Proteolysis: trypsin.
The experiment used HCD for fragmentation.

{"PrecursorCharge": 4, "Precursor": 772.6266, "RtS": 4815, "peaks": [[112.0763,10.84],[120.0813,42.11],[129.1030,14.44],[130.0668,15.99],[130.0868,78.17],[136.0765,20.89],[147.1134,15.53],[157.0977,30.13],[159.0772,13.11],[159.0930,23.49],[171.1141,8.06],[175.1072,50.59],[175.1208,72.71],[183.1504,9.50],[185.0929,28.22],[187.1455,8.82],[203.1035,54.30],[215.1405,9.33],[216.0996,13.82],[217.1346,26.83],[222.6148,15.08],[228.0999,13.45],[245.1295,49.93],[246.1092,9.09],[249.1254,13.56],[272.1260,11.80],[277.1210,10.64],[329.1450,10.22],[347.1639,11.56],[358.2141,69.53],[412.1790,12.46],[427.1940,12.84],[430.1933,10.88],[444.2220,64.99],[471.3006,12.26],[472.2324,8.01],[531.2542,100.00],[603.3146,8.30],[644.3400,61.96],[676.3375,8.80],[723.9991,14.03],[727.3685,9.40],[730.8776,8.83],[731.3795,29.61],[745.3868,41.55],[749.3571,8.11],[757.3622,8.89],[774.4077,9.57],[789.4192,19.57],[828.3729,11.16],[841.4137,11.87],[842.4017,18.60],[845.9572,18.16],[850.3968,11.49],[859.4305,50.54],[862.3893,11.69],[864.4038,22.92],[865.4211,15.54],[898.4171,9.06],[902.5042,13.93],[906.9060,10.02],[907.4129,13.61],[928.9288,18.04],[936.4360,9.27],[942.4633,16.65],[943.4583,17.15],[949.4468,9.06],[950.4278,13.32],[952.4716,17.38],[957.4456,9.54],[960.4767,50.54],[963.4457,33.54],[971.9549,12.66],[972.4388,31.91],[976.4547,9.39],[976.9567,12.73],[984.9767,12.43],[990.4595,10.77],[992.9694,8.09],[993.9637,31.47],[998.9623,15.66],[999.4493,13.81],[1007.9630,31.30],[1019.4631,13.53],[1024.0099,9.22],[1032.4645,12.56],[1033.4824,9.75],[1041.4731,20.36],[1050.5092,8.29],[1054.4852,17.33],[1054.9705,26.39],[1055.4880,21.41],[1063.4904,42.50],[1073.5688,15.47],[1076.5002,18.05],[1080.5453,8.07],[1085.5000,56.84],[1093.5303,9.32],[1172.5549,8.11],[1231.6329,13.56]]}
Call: TTSGTPFLIPTTGTGAWESALTNTLSPGDR and a potassium ion in place of a proton (+37.956 Da), position not fixed by the fragments
Match confidence: 0.40
Observed mass: 3086.477 Da
Annotation: {"175.1208": "y1+ +R", "444.2220": "y4+ +PGD", "222.6148": "y4++", "531.2542": "y5+ +S", "644.3400": "y6+ +L", "745.3868": "y7+ +T", "859.4305": "y8+ +N", "960.4767": "y9+ +T", "1073.5688": "y10+ +L", "1231.6329": "y12+ +SA", "828.3729": "y15++ +AWE(+37.96)", "907.4129": "y17++ +TG", "1085.5000": "y21++", "203.1035": "b2+ +TT", "427.1940": "y4-NH3+", "841.4137": "y8-H2O+", "842.4017": "y8-NH3+", "942.4633": "y9-H2O+", "943.4583": "y9-NH3+", "472.2324": "y9-NH3++", "1076.5002": "y21-H2O++", "185.0929": "b2-H2O+", "272.1260": "b3-H2O+", "329.1450": "b4-H2O+", "430.1933": "b5-H2O+", "175.1072": "a2+", "159.0772": "int GT", "187.1455": "int LT-CO", "215.1405": "int LT", "216.0996": "int TN", "217.1346": "int PF-CO", "228.0999": "int TSG-H2O", "245.1295": "int PF", "246.1092": "int TSG", "358.2141": "int PFL", "471.3006": "int PFLI", "120.0813": "imm F", "159.0930": "imm W"}